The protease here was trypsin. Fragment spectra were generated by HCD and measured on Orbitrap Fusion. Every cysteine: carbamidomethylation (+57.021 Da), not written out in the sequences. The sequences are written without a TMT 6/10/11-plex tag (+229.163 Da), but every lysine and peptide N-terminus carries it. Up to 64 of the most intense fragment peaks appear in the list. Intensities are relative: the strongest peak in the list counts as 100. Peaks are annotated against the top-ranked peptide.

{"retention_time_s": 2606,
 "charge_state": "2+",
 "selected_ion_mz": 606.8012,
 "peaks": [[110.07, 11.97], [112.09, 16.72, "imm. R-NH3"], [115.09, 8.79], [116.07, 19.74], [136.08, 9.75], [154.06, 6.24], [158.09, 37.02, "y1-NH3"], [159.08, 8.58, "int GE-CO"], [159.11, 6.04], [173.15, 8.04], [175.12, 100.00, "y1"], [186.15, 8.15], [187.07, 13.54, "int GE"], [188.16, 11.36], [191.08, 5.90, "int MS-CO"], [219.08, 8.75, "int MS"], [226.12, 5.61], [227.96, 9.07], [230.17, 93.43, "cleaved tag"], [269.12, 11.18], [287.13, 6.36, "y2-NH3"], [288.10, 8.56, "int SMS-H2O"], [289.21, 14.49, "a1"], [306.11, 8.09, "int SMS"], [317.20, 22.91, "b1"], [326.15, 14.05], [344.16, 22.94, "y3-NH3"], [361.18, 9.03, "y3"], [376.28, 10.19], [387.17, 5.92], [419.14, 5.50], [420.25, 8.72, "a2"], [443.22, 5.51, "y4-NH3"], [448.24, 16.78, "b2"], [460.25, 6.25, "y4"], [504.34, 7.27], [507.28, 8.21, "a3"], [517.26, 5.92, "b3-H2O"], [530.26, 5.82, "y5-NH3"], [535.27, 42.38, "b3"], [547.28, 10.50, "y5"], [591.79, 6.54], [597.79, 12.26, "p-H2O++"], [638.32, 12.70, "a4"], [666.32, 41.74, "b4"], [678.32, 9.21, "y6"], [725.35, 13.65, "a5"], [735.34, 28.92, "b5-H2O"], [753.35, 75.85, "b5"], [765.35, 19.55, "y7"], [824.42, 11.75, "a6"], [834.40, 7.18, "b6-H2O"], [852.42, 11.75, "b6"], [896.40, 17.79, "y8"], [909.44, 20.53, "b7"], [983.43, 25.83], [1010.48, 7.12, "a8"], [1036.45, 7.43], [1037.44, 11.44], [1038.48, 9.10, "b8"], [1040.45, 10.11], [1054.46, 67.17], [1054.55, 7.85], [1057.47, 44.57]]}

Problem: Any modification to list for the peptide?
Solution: No modifications to list.

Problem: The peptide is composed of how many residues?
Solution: 9 residues long.

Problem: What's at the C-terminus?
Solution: That is arginine (R).

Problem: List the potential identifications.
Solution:
1) SMSMSVGER, 99%